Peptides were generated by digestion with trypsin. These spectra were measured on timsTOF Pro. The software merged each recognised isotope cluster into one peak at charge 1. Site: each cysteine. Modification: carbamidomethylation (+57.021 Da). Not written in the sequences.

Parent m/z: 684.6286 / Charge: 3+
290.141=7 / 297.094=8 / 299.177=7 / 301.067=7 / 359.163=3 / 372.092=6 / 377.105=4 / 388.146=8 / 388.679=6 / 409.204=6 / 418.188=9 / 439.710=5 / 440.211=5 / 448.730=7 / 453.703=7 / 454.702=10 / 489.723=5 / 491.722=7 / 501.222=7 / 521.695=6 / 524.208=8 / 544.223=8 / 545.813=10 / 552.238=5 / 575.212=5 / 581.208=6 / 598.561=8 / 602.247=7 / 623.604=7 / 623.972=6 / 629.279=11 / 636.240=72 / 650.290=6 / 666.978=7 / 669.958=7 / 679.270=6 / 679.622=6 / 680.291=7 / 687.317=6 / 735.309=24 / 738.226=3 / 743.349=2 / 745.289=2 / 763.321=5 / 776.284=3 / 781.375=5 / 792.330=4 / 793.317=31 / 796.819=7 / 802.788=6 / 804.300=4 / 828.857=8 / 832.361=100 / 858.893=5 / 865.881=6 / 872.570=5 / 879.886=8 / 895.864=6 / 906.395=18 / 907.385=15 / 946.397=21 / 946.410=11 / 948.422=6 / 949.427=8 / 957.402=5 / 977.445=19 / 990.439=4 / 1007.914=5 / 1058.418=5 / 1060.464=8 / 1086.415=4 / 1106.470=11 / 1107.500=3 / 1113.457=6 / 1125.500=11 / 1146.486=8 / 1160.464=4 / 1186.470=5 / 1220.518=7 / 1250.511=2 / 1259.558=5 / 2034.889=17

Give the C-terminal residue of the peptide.
R, arginine.

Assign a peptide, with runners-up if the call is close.
SKSECSNIAENPVCADDR, near certain

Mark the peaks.
290.141 y2 +DR; 636.240 y5 +CAD; 735.309 y6 +V; 832.361 y7 +P; 946.410 y8 +N; 1146.486 y10 +AE; 1259.558 y11 +I; 687.317 y12^2 +N; 679.270 b6; 793.317 b7 +N; 906.395 b8 +I; 453.703 b8^2; 977.445 b9 +A; 1106.470 b10 +E; 1220.518 b11 +N; 388.146 y3-NH3; 1058.418 y9-NH3; 575.212 b5-NH3; 776.284 b7-NH3; 602.247 b11-NH3^2; 650.290 b12-H2O^2; 440.211 int. ENPV

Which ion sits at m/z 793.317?
The identity of the m/z 793.317 peak is b7: the first 7 residues (SKSECSN), charge 1+.

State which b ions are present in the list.
b6, b7, b8, b9, b10 and b11.

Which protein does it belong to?
Serine protease inhibitor kazal-like protein, minor form (Spinkl, Q8CEK3), residues 44 to 61.

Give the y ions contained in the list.
y2, y5, y6, y7, y8, y10, y11 and y12.